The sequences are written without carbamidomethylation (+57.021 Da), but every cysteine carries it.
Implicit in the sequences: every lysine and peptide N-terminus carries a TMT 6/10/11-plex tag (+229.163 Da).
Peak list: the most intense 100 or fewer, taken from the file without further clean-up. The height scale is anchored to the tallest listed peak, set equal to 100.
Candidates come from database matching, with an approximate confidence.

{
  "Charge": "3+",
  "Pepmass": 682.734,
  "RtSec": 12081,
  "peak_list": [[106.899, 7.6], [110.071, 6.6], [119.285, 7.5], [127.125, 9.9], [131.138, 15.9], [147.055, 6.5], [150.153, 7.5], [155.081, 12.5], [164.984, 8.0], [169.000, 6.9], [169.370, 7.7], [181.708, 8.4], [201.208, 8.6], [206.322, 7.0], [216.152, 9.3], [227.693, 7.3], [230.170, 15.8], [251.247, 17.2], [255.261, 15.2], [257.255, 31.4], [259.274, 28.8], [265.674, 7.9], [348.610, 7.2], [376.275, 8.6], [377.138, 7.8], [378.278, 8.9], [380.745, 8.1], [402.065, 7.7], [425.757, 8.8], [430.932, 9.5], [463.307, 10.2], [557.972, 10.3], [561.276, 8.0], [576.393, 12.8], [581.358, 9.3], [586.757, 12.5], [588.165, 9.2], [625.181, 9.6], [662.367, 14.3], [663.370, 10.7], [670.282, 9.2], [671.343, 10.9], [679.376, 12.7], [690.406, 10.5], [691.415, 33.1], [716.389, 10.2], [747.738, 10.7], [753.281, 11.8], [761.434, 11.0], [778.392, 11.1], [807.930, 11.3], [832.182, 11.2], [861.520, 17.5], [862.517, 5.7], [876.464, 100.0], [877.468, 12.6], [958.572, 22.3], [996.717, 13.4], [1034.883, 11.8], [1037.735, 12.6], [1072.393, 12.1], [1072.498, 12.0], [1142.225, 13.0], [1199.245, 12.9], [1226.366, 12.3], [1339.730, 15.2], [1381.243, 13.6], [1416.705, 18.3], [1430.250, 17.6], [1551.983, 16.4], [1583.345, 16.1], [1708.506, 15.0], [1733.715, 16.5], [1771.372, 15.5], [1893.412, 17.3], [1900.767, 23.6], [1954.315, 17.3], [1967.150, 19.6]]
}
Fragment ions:
mz,ion
376.275,y1 +K
463.307,y2 +S
576.393,y3 +L
691.415,y4 +D
861.520,y6 +GI
958.572,y7 +P
662.367,b4
761.434,b5 +V
876.464,b6 +D
230.170,tag ion
127.125,reporter
131.138,reporter
663.370,b4+i
862.517,y6+i
877.468,b6+i
Proposed peptides:
1. SPFTVDVIPGIDLSK [confident, 99%]
Mods: only the fixed ones; Theoretical neutral mass: 2045.1814 Da; Intensity explained: 28%; Backbone bonds with an ion: 9 of 14; Protein match: Calponin-homology (CH) domain-containing protein (MGAL_10B092334B, A0A8B6CEG0); Stretches of unproven order: S1-T4, V7-I8, G10-I11

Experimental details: The sample comes from Mytilus galloprovincialis. Sample details: run type: fraction series; material: gills; mixed conditions: control, solvent control (acetone) and TDCPP 10 µg/L at 7 and 28 days; extract: high pH reversed-phase peptide fraction; fraction: fraction 6. For digestion, trypsin was used. Data acquired on LTQ Orbitrap Elite.